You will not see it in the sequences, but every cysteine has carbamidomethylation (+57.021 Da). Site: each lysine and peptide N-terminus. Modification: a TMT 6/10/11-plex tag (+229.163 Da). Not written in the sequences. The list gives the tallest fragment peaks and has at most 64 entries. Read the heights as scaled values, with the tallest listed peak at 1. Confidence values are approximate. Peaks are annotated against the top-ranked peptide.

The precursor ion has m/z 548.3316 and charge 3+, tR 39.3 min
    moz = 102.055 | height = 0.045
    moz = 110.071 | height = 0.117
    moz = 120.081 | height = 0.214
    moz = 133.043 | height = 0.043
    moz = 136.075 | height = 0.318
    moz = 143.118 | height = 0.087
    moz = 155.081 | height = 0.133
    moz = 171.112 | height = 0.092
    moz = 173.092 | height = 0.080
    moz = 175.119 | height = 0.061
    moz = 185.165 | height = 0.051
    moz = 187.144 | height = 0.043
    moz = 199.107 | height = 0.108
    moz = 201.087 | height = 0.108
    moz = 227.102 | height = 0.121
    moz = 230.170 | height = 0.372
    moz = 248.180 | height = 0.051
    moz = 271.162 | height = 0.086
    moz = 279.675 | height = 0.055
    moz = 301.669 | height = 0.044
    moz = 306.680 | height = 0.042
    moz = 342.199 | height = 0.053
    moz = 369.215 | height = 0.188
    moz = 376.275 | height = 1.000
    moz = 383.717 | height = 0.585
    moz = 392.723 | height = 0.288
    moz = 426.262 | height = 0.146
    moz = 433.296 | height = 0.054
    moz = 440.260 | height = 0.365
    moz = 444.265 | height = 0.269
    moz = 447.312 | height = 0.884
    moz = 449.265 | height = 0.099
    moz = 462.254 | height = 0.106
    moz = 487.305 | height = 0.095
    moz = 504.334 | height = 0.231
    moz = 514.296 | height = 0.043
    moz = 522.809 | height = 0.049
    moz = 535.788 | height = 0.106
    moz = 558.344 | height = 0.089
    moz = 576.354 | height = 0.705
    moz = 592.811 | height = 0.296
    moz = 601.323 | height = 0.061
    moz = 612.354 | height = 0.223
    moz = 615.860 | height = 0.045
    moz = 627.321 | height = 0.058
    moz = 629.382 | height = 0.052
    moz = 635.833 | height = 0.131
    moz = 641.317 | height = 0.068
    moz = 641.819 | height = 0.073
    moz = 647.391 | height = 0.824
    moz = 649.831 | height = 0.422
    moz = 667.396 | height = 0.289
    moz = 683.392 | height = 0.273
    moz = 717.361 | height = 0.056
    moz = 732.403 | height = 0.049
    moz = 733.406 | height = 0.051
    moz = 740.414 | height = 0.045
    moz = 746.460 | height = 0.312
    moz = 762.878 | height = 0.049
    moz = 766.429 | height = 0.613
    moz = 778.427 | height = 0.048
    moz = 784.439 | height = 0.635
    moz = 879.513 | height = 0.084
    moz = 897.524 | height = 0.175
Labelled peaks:
* 376.275 = y1
* 447.312 = y2
* 576.354 = y3
* 647.391 = y4
* 746.460 = y5
* 444.265 = b2
* 612.354 = b4
* 683.392 = b5
* 784.439 = b6
* 897.524 = b7
* 558.344 = y3-H2O
* 279.675 = y3-H2O++
* 629.382 = y4-H2O
* 766.429 = b6-H2O
* 879.513 = b7-H2O
* 143.118 = int(VA-CO)
* 155.081 = int(AT-H2O)
* 171.112 = int(VA)
* 173.092 = int(AT)
* 201.087 = int(AE)
* 102.055 = imm. E
* 230.170 = cleaved tag
Proposed peptide: DVPAATIVAEAK
P(correct): 0.99
Modified residues: only the fixed ones
Precursor error: +1.4 ppm
Bonds covered: 9 of 11
Measured neutral mass: 1641.973 Da
Order not shown by the fragments: D1-V2, P3-A4

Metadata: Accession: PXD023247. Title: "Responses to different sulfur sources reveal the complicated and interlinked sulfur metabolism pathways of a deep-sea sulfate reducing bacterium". Species: Oceanidesulfovibrio marinus. The sample: run type: fraction series; strain: CS1; material: cells. The proteins were cleaved with trypsin. Spectra were recorded on Q Exactive Plus using HCD fragmentation.